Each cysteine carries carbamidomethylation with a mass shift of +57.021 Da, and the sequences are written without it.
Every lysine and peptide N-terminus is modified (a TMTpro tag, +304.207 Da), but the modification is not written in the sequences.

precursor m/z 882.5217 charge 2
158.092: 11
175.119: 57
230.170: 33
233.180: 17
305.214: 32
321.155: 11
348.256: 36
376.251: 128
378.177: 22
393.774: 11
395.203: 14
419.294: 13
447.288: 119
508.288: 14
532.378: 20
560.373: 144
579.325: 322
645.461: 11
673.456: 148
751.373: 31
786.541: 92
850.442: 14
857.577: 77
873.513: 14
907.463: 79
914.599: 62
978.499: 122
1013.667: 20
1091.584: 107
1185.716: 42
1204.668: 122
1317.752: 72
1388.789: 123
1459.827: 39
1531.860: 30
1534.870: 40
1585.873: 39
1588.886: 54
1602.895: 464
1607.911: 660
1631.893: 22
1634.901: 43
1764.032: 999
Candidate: AALLLAGVGDALGYR
Conf.: 99%
Alternative assignments: nothing close
PTMs: only the fixed ones
Monoisotopic mass: 1763.0266 Da
Explained intensity: 68%
Bond coverage: 12 of 14
From protein: Protein ADP-ribosylarginine hydrolase-like protein 1 isoform X1 (ADPRHL1, A0A9F5MPV3)
Precursor neutral mass: 1763.029 Da
Order taken from the database: G9-D10, G13-Y14
Fragment assignments:
ion	m/z
prec	1764.032
y5	579.325
b4	673.456
b3	560.373
b1	376.251
y14	1388.789
y12	1204.668
y10	978.499
b2	447.288
y11	1091.584
b5	786.541
y9	907.463
b6	857.577
y13	1317.752
b7	914.599
y1	175.119
b10	1185.716
a1	348.256
whole tag	305.214
y7	751.373
y3-NH3	378.177
a3	532.378
b8	1013.667
y8	850.442
prec-H2O 2+	873.513
y4	508.288
y3	395.203
a2	419.294
y2-NH3	321.155
y1-NH3	158.092
a4	645.461

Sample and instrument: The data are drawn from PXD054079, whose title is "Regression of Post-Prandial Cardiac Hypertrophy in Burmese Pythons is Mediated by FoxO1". Source organism: Python bivittatus. The digesting enzyme was trypsin. The peptides were measured on Q Exactive HF-X. These are deconvoluted peaks, so an ion of higher charge, the precursor included, can appear at its 1+ m/z.